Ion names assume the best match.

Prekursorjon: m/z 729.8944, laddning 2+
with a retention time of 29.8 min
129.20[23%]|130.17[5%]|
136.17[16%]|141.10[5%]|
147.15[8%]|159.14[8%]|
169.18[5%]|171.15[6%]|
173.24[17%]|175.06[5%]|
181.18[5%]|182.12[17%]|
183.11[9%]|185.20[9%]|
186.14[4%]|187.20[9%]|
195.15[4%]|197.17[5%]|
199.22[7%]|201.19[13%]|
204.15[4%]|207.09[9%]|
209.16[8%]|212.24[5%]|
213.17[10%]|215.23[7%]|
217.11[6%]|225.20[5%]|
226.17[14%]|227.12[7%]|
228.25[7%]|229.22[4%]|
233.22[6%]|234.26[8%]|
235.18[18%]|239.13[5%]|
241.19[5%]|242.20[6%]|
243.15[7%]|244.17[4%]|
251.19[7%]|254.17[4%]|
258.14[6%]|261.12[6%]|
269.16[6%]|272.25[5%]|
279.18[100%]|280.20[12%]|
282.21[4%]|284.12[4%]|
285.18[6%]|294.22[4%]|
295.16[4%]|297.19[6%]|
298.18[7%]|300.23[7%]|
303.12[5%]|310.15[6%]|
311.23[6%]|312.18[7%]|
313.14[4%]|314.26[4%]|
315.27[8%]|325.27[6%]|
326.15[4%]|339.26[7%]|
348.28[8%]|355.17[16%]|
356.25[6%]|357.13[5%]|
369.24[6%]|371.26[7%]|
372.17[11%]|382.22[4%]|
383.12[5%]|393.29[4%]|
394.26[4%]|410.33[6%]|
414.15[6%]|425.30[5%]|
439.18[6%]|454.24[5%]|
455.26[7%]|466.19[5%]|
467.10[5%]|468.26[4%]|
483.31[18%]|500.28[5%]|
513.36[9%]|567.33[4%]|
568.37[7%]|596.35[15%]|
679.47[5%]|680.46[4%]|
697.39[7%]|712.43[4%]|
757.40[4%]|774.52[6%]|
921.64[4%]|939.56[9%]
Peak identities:
279.18	y2
182.12	y1
136.17	imm(Y)
596.35	b5
568.37	a5
339.26	b3
311.23	a3
242.20	b2
225.20	b2-NH3
Peptide: LKPQEQITLEPY, 95%
Calculated mass: 1457.7766 Da
Protein's organism: Apis mellifera
Observed mass: 1457.774 Da
Termini: one end was not made by the enzyme
Residues whose order the peaks leave open: L1-K2, Q4-E5, Q6-E10

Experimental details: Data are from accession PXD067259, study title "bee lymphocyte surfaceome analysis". The origin of the sample is Apis mellifera. Sample details: material: hemocytes; extract: cell-surface tryptic shaving peptides. For digestion, trypsin was used. Which instrument and fragmentation? Orbitrap Exploris 240 and HCD. Fragment tolerance: 0.5 m/z.